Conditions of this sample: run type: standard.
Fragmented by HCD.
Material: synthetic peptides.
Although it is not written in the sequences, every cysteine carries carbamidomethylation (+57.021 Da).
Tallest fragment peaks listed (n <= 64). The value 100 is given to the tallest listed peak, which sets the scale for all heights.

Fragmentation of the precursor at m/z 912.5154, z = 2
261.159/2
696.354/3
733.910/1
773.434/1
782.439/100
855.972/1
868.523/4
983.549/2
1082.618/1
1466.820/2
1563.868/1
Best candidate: LFPPSSLVDPTLAPLTR (90%)
Modified residues: none
Elemental formula: C85H138N20O24
Calculated monoisotopic mass: 1823.0193 Da
Error: -1.7 ppm
Explained intensity: 98%
Cleavages seen: 6 of 16
Precursor neutral mass: 1823.016 Da
Residues the ladder does not order: P4-L7, P10-R17
Peak assignments:
b2	261.159
y14 2+	733.910
y15-H2O 2+	773.434
y15 2+	782.439
y16 2+	855.972
y8	868.523
y9	983.549
y10	1082.618
y14	1466.820
y15	1563.868